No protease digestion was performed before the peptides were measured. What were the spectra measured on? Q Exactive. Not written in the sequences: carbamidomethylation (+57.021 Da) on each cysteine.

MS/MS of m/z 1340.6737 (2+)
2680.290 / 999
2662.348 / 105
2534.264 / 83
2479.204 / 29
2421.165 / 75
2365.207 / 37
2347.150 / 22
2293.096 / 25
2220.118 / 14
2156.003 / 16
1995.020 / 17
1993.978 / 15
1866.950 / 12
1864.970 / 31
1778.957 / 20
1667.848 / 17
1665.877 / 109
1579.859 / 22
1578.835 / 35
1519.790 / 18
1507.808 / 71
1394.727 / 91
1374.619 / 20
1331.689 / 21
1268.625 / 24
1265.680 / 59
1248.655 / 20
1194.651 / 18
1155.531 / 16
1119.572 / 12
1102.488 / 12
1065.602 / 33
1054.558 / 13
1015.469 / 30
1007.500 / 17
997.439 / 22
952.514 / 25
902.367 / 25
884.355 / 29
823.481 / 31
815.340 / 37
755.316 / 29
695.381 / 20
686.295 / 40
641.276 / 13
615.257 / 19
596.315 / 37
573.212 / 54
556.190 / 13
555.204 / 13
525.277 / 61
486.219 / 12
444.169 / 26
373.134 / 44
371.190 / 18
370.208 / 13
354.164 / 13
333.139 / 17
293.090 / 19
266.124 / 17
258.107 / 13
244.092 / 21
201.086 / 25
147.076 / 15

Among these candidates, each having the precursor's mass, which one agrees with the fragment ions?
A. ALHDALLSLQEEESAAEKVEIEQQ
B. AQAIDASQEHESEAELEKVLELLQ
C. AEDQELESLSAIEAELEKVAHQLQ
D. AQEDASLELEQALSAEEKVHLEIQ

C
Count the b and y ions that match: 2 for A, 3 for B, 28 for C and 4 for D.

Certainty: near certain
Fragment assignments: 147.076 -> y1; 201.086 -> b2; 244.092 -> int. DQ; 258.107 -> int. QE; 266.124 -> int. HQ; 370.208 -> y3-H2O; 371.190 -> y3-NH3; 373.134 -> int. EDQ; 444.169 -> b4; 486.219 -> int. DQEL; 525.277 -> y4; 555.204 -> b5-H2O; 556.190 -> b5-NH3; 573.212 -> b5; 596.315 -> y5; 686.295 -> b6; 695.381 -> y6; 815.340 -> b7; 823.481 -> y7; 884.355 -> b8-H2O; 902.367 -> b8; 952.514 -> y8; 997.439 -> b9-H2O; 1015.469 -> b9; 1054.558 -> y19++; 1065.602 -> y9; 1102.488 -> b10; 1155.531 -> b11-H2O; 1194.651 -> y10; 1248.655 -> y11-NH3; 1265.680 -> y11; 1394.727 -> y12; 1507.808 -> y13; 1578.835 -> y14; 1665.877 -> y15; 1778.957 -> y16; 1995.020 -> y18; 2220.118 -> y20-NH3; 2293.096 -> b21; 2365.207 -> y21; 2421.165 -> b22; 2534.264 -> b23